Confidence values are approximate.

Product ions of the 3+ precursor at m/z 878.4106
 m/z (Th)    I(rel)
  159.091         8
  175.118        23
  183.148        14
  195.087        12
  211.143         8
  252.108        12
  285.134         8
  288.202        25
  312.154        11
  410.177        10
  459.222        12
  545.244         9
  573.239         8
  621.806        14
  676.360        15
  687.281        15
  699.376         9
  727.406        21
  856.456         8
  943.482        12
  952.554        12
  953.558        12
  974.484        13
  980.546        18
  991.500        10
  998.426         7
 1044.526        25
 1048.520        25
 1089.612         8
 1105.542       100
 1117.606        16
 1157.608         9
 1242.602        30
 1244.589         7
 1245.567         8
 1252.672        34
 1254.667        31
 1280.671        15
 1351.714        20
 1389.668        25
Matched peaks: 175.118 -> y1 +R, 288.202 -> y2 +I, 991.500 -> y9, 1048.520 -> y10 +G, 1105.542 -> y11 +G, 1242.602 -> y12 +H, 621.806 -> y12++, 1389.668 -> y13 +F, 573.239 -> b5, 687.281 -> b6 +N, 998.426 -> b9 +PVD, 545.244 -> a5, 195.087 -> int HG, 252.108 -> int HGG, 285.134 -> int FH, 312.154 -> int PVD, 459.222 -> int PVDF
Peptide call: FNTGH[+15.9949]NPVDFVFHGGSGSTLEEIR
ID confidence: speculative, 35%
Measured neutral mass: 2632.210 Da

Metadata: The material is from Flavobacterium johnsoniae UW101. Sample details: strain: UW101; material: soluble fraction; extract: SDS-PAGE gel bands, trypsin digest. For digestion, trypsin was used. Note that the instrument was Orbitrap Fusion Lumos.